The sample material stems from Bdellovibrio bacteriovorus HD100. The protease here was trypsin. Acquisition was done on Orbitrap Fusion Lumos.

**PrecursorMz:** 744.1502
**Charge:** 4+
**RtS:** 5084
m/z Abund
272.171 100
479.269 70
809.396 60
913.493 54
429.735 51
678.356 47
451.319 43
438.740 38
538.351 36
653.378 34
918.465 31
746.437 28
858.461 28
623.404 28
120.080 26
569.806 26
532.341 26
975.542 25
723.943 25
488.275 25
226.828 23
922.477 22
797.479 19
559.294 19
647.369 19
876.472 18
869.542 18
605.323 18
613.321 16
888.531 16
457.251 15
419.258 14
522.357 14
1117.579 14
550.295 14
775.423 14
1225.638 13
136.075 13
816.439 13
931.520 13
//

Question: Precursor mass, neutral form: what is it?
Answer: The neutral mass is 2972.572 Da, from (m/z − 1.00728) × 4.

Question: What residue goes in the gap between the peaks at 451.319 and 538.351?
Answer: Delta = 87.032; match: serine (S) (residue mass 87.032).

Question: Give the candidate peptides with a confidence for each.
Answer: (tmtpro)-GAVDQTVYAALGLGQPTNPYDSK(tmtpro) (confidence 0.99)

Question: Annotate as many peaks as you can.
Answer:
| m/z | ion |
|---|---|
| 451.319 | y1 +K(tmtpro) |
| 538.351 | y2 +S |
| 653.378 | y3 +D |
| 816.439 | y4 +Y |
| 913.493 | y5 +P |
| 457.251 | y5++ |
| 1225.638 | y8 +PTN |
| 613.321 | y8++ |
| 532.341 | b3 +(tmtpro)-GAV |
| 647.369 | b4 +D |
| 775.423 | b5 +Q |
| 876.472 | b6 +T |
| 975.542 | b7 +V |
| 858.461 | b6-H2O |
| 136.075 | immonium Y |
Apparently also in the isolation window: (tmtpro)-NMQMIFQDPYASLDPR/3 at m/z 744.04, with y2 272.171, b2 550.295, b3 678.356, b4 809.396, y8 918.465, b5 922.477